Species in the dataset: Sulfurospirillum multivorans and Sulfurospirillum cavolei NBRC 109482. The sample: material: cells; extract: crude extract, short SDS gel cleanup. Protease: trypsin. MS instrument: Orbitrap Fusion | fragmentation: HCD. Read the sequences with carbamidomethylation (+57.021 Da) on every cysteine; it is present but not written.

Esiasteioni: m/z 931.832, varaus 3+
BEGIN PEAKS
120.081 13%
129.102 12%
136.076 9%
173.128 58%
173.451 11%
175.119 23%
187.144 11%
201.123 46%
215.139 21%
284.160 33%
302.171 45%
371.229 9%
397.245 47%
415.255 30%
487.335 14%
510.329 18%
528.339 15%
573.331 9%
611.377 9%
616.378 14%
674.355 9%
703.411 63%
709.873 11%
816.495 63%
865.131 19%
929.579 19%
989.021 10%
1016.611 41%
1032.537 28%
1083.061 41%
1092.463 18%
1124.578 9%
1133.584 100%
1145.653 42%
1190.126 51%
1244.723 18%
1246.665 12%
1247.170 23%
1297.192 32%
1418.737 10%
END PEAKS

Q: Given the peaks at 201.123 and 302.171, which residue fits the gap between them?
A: The residue mass of threonine (T) is 101.048, which matches the gap of 101.048.

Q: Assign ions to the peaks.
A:
mz,ion
175.119,y1 +R
487.335,y4 +AIK
616.378,y5 +E
703.411,y6 +S
816.495,y7 +I
929.579,y8 +L
1016.611,y9 +S
1145.653,y10 +E
573.331,y10^2
1244.723,y11 +V
989.021,y18^2
1032.537,y19^2 +S
1083.061,y20^2 +T
1133.584,y21^2 +T
1190.126,y22^2 +L
1246.665,y23^2 +L
1297.192,y24^2 +T
865.131,y24^3
201.123,b2 +TV
302.171,b3 +T
415.255,b4 +L
528.339,b5 +L
674.355,b13^2
1418.737,b14 +A
709.873,b14^2
1124.578,y21-H2O^2
284.160,b3-H2O
397.245,b4-H2O
510.329,b5-H2O
611.377,b6-H2O
173.128,a2
187.144,TL-CO internal
215.139,TL internal
1247.170,y23^2 iso1

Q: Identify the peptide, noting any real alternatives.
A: TVTLLTTSDTKADAMVESLISEAIKR
Confidence: very strong